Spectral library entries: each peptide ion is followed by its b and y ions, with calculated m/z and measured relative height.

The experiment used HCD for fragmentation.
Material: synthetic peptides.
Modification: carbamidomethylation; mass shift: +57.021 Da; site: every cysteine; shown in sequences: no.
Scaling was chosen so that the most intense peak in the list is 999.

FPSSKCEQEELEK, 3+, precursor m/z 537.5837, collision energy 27
(147.113;84) y(1)
(245.128;135) b(2)
(276.155;30) y(2)
(332.160;18) b(3)
(354.163;9) b(6)++
(388.195;4) y(6)++
(389.239;33) y(3)
(418.684;7) b(7)++
(419.193;5) b(4)
(482.713;10) b(8)++
(518.282;39) y(4)
(532.732;16) y(8)++
(547.235;6) b(9)++
(596.779;57) y(9)++
(611.756;21) b(10)++
(640.295;128) y(10)++
(647.325;61) y(5)
(668.298;31) b(11)++
(683.811;988) y(11)++
(707.318;5) b(6)
(732.338;999) y(12)++
(775.383;33) y(6)
(904.426;28) y(7)
(1064.456;49) y(8)

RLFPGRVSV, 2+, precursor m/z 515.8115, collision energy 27
(118.086;692) y(1)
(205.118;810) y(2)
(364.222;664) b(6)++
(417.261;437) b(3)
(457.272;691) b(8)++
(614.362;999) y(6)
(761.430;397) y(7)
(874.515;691) y(8)

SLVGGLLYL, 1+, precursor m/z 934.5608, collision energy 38
(132.102;13) y(1)
(201.123;999) b(2)
(295.165;380) y(2)
(300.192;184) b(3)
(357.213;52) b(4)
(408.249;8) y(3)
(414.235;435) b(5)
(527.319;174) b(6)
(640.403;13) b(7)

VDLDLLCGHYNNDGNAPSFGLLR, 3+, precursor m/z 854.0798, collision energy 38
(175.119;318) y(1)
(215.103;390) b(2)
(288.203;78) y(2)
(328.187;115) b(3)
(395.235;75) y(7)++
(401.287;26) y(3)
(443.214;241) b(4)
(458.309;190) y(4)
(556.298;56) b(5)
(605.377;172) y(5)
(692.409;274) y(6)
(789.462;999) y(7)
(837.903;23) y(15)++
(860.499;182) y(8)
(946.429;35) y(17)++
(1031.563;237) y(10)
(1146.590;53) y(11)
(1260.633;55) y(12)
(1374.676;125) y(13)
(1537.739;91) y(14)

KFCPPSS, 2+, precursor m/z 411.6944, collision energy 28
(106.050;145) y(1)
(193.082;89) y(2)
(267.131;23) b(4)++
(276.171;65) b(2)
(290.135;332) y(3)
(315.657;5) b(5)++
(359.173;11) b(6)++
(387.187;841) y(4)
(436.201;999) b(3)
(533.254;597) b(4)
(547.218;8) y(5)
(630.307;12) b(5)
(717.339;52) b(6)

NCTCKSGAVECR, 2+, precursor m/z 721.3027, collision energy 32
(175.119;293) y(1)
(275.081;417) b(2)
(335.150;301) y(2)
(376.129;92) b(3)
(464.192;111) y(3)
(533.742;86) y(9)++
(536.159;44) b(4)
(563.261;152) y(4)
(584.266;217) y(10)++
(634.298;102) y(5)
(664.281;319) y(11)++
(691.319;485) y(6)
(751.286;60) b(6)
(778.351;999) y(7)
(906.446;377) y(8)
(1066.477;426) y(9)
(1167.525;344) y(10)
(1327.555;43) y(11)

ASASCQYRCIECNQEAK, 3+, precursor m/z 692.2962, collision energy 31
(147.113;192) y(1)
(159.076;443) b(2)
(218.150;205) y(2)
(230.114;72) b(3)
(317.146;43) b(4)
(347.193;77) y(3)
(589.294;74) y(5)
(654.295;150) y(10)++
(735.827;334) y(11)++
(749.325;227) y(6)
(799.856;381) y(12)++
(878.367;230) y(7)
(879.871;514) y(13)++
(923.387;999) y(14)++
(924.399;315) b(8)
(958.906;696) y(15)++
(1002.422;255) y(16)++
(1151.482;42) y(9)

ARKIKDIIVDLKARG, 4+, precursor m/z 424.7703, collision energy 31
(216.140;77) y(4)++
(228.146;33) b(2)
(272.682;999) y(5)++
(299.213;134) b(5)++
(303.178;532) y(3)
(330.195;26) y(6)++
(356.240;65) b(3)
(356.727;49) b(6)++
(379.730;63) y(7)++
(384.908;14) b(10)+++
(413.269;224) b(7)++
(431.272;445) y(4)
(436.272;91) y(8)++
(469.325;59) b(4)
(469.811;285) b(8)++
(492.814;37) y(9)++
(519.345;63) b(9)++
(544.357;75) y(5)
(576.859;383) b(10)++
(597.419;40) b(5)
(633.401;16) b(11)++
(659.383;134) y(6)
(712.446;49) b(6)
(758.452;72) y(7)
(825.531;43) b(7)
(871.536;27) y(8)

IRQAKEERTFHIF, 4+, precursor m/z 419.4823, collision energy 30
(166.086;703) y(1)
(270.192;89) b(2)
(279.170;113) y(2)
(363.716;53) b(6)++
(398.251;81) b(3)
(420.567;97) b(10)+++
(466.253;999) b(11)+++
(469.288;107) b(4)
(503.948;88) b(12)+++
(521.279;68) y(12)+++
(539.769;55) y(8)++
(597.383;51) b(5)
(630.346;526) b(10)++
(698.876;713) b(11)++
(726.426;57) b(6)

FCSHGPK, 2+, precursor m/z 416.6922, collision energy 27
(147.113;144) y(1)
(244.166;166) y(2)
(301.187;376) y(3)
(308.106;343) b(2)
(343.158;363) y(6)++
(438.246;123) y(4)
(525.278;802) y(5)
(685.309;999) y(6)

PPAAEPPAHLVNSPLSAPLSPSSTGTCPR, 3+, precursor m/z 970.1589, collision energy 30
(175.119;36) y(1)
(266.150;68) b(3)
(272.172;43) y(2)
(337.187;78) b(4)
(434.719;462) b(9)++
(466.230;258) b(5)
(481.722;54) y(9)++
(491.261;348) b(10)++
(525.238;52) y(10)++
(540.795;176) b(11)++
(590.271;26) y(5)
(597.817;173) b(12)++
(630.306;128) y(12)++
(641.333;376) b(13)++
(665.825;32) y(13)++
(689.859;58) b(14)++
(691.319;24) y(6)
(731.372;129) b(8)
(746.401;189) b(15)++
(789.917;119) b(16)++
(814.409;33) y(16)++
(825.436;132) b(17)++
(865.383;44) y(8)
(868.431;120) b(9)
(962.436;426) y(9)
(964.481;63) y(19)++
(981.515;97) b(10)
(1049.468;230) y(10)
(1080.584;100) b(11)
(1162.552;93) y(11)
(1194.627;84) b(12)
(1222.124;64) y(24)++
(1259.605;999) y(12)
(1281.659;112) b(13)
(1330.642;157) y(13)
(1417.674;179) y(14)
(1530.758;37) y(15)
(1627.811;149) y(16)
(1649.865;78) b(17)
(1714.843;44) y(17)
(1828.886;49) y(18)

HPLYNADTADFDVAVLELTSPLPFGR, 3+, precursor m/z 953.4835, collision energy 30
(175.119;29) y(1)
(232.140;45) y(2)
(235.119;37) b(2)
(456.714;45) b(8)++
(476.262;422) y(4)
(549.746;198) b(10)++
(623.280;143) b(11)++
(680.794;762) b(12)++
(686.398;999) y(6)
(696.346;106) b(6)
(730.328;643) b(13)++
(765.847;880) b(14)++
(773.430;973) y(7)
(811.373;105) b(7)
(815.381;232) b(15)++
(874.478;891) y(8)
(912.421;56) b(8)
(983.458;208) b(9)
(987.562;449) y(9)
(1098.485;245) b(10)
(1116.605;454) y(10)
(1229.689;366) y(11)
(1245.553;99) b(11)
(1328.757;96) y(12)
(1360.580;345) b(12)
(1399.794;89) y(13)
(1530.686;131) b(14)
(1629.754;45) b(15)

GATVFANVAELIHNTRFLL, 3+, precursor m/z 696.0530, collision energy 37
(129.066;88) b(2)
(132.102;22) y(1)
(230.114;527) b(3)
(245.186;50) y(2)
(329.182;47) b(4)
(450.756;214) y(7)++
(507.298;26) y(8)++
(548.355;30) y(4)
(563.840;27) y(9)++
(628.362;39) y(10)++
(649.403;120) y(5)
(663.880;167) y(11)++
(713.414;81) y(12)++
(763.446;481) y(6)
(770.436;117) y(13)++
(805.954;51) y(14)++
(879.489;83) y(15)++
(900.505;999) y(7)
(1013.589;536) y(8)
(1126.673;335) y(9)
(1255.716;299) y(10)
(1326.753;522) y(11)
(1425.821;45) y(12)
(1539.864;34) y(13)

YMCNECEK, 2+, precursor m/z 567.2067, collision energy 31
(147.113;137) y(1)
(295.111;154) b(2)
(420.155;122) y(6)++
(436.186;124) y(3)
(485.675;132) y(7)++
(565.229;76) y(4)
(679.272;191) y(5)
(839.302;999) y(6)
(970.343;278) y(7)